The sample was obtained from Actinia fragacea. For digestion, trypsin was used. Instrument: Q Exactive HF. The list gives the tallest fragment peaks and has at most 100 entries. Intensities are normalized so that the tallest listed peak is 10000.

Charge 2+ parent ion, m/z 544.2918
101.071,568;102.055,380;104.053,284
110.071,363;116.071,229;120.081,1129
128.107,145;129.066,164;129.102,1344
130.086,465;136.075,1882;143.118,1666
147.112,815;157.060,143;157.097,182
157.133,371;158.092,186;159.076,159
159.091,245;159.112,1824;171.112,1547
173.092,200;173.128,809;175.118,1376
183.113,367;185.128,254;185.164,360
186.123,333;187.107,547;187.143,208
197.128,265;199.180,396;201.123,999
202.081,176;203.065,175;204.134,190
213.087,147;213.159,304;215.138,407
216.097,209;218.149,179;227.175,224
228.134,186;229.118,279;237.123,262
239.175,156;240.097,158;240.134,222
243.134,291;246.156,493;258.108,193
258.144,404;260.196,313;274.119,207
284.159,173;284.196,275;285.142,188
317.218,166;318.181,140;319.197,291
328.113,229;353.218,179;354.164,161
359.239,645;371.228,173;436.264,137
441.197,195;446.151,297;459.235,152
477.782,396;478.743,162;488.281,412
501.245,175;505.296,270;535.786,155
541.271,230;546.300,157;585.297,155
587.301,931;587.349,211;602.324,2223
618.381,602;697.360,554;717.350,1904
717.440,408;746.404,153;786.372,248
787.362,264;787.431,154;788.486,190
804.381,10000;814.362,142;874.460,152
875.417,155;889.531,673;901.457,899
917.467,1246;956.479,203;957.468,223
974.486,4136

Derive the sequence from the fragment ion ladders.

The precursor appears at m/z 544.2918 with charge 2+; its neutral mass is 1086.569 Da.

y series, C-terminal end first, starting from the mass of water plus a proton (19.018):
y1 175.118: +156.100 = R
y2 246.156: +71.038 = A
y3 359.239: +113.083 = L/I
y4 488.281: +129.042 = E
y5 602.324: +114.043 = N
y6 717.350: +115.026 = D
y7 804.381: +87.031 = S
y8 917.467: +113.086 = L/I
y9 974.486: +57.019 = G
The gap from the last y ion to the whole peptide (MH+) is 113.09, which corresponds to L/I

b-ion ladder, read starting at the N-terminus, from a single proton (1.007):
b2 171.112: +170.105 = a gap that could be A + V, or G + L/I
b3 284.196: +113.084 = L/I
b4 371.228: +87.032 = S

Result: LGISDNEIAR, 1086.567 Da (calculated). Caveat: nothing in these steps tells L from I.

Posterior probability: 99%
Peaks accounted for:
175.118	y1
246.156	y2
359.239	y3
488.281	y4
602.324	y5
717.350	y6
804.381	y7
917.467	y8
459.235	y8 2+
974.486	y9
171.112	b2
284.196	b3
371.228	b4
158.092	y1-NH3
585.297	y5-NH3
786.372	y7-H2O
787.362	y7-NH3
956.479	y9-H2O
957.468	y9-NH3
478.743	y9-H2O 2+
353.218	b4-H2O
143.118	a2
157.133	int. IA-CO
173.128	int. IS-CO
183.113	int. IS-H2O
185.128	int. IA
201.123	int. IS
203.065	int. SD
215.138	int. EI-CO
240.134	int. GIS-H2O
243.134	int. EI
258.144	int. GIS
446.151	int. SDNE
102.055	imm(E)